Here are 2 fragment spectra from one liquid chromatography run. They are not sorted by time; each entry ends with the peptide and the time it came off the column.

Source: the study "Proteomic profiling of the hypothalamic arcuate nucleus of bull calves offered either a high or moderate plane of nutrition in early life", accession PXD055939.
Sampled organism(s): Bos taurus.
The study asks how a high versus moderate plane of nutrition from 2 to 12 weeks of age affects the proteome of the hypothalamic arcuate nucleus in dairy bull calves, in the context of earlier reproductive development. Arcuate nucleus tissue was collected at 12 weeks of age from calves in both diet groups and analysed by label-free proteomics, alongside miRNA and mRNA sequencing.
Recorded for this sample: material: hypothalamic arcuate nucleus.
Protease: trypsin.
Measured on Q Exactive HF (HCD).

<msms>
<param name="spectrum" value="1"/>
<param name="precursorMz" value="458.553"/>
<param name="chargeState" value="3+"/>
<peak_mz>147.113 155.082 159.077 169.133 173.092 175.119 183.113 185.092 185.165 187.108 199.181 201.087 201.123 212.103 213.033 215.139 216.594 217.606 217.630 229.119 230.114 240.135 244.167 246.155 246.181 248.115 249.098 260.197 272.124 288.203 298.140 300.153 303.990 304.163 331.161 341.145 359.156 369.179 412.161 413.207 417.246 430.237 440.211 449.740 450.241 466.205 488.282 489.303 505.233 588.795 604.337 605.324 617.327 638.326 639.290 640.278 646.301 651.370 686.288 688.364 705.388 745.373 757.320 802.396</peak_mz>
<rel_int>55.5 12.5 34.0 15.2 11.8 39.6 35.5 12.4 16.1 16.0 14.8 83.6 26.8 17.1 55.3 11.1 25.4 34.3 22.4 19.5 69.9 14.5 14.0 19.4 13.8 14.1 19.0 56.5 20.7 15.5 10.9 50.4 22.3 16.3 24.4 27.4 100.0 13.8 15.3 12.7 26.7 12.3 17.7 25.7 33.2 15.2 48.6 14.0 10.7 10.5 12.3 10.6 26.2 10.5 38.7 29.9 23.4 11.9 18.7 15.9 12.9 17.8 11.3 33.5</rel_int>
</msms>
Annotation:
175.119  y(1)+ +R
304.163  y(2)+ +E
417.246  y(3)+ +L
488.282  y(4)+ +A
617.327  y(5)+ +E
688.364  y(6)+ +A
466.205  b(5)+
686.288  b(7)+ +YG
757.320  b(8)+ +A
248.115  b(3)-H2O+
Best match: GHAAEYGAEALER [0.99]
Retention time: 33.6 min

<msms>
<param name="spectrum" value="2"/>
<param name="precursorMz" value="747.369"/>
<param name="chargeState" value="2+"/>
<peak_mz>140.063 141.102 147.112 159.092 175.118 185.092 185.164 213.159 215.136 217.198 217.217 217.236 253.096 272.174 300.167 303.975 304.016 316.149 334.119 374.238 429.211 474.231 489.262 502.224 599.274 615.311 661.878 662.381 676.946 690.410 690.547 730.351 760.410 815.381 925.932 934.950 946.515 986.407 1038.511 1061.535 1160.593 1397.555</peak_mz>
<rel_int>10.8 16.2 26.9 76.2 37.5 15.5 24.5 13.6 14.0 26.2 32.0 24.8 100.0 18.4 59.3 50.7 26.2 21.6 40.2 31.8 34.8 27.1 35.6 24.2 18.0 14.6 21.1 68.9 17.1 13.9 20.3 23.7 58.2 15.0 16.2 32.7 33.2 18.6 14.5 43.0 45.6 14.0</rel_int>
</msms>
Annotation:
147.112  y(1)+ +K
374.238  y(4)+ +GLG
489.262  y(5)+ +N[Deamidated]
760.410  y(8)+ +GTL
946.515  y(10)+ +SV
1061.535  y(11)+ +D
1160.593  y(12)+ +V
334.119  b(2)+ +WM[Oxidation]
159.092  W immonium
Best match: WM[Oxidation]VDSVGTLN[Deamidated]GLGK [0.90] or W[Oxidation]MVDSVGTLN[Deamidated]GLGK [0.05]
Same sequence; the site is what is uncertain.
Retention time: 71.7 min